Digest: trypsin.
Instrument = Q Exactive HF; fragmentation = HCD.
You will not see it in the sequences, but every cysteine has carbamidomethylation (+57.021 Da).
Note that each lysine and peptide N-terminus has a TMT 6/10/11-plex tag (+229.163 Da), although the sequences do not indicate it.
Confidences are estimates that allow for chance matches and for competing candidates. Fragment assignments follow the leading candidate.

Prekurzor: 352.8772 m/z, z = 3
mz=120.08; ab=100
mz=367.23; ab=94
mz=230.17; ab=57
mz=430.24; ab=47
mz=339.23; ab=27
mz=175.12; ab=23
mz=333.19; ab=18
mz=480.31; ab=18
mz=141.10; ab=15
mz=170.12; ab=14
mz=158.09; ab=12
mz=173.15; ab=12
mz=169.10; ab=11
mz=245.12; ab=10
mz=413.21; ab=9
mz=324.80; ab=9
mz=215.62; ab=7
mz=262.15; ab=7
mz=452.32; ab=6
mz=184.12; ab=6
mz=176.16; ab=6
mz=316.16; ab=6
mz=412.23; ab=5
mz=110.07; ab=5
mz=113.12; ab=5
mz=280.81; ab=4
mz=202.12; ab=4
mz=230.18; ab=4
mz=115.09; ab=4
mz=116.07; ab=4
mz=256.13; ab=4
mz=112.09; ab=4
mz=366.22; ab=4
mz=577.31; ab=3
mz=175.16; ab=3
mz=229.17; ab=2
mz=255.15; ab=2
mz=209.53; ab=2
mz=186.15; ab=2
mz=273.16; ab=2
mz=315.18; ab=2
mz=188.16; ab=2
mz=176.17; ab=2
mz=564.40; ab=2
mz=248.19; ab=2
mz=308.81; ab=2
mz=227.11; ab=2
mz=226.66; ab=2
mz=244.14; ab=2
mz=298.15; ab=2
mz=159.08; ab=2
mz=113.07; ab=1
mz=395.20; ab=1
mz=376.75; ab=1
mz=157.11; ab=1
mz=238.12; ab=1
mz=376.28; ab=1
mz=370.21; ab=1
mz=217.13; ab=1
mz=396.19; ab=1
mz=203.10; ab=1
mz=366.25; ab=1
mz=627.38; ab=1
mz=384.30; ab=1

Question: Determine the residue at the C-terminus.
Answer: Arginine (R).

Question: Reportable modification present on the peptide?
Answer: No, none.

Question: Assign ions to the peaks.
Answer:
ion	m/z
y1	175.12
y2	262.15
y3	333.19
y4	430.24
y4++	215.62
y5	577.31
b1	367.23
b1++	184.12
b2	480.31
b3	627.38
y1-H2O	157.11
y1-NH3	158.09
y2-H2O	244.14
y2-NH3	245.12
y3-H2O	315.18
y3-NH3	316.16
y4-H2O	412.23
y4-NH3	413.21
a1	339.23
a2	452.32
int PA-CO	141.10
int AS	159.08
int PA	169.10
int PAS-H2O	238.12
int PAS	256.13
H immonium	110.07
R-NH3 immonium	112.09
F immonium	120.08
cleaved tag	230.17

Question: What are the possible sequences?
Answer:
#1 HIFPASR (99%)

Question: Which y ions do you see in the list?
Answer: y1, y2, y3, y4 and y5.

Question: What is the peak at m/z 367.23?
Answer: m/z 367.23 is assigned as b1, that is, the first residue (H), charge 1+.

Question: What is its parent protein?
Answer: Protein FAM50A (FAM50A, Q14320), residues 317 to 323 (other genes whose proteins hold it: 1).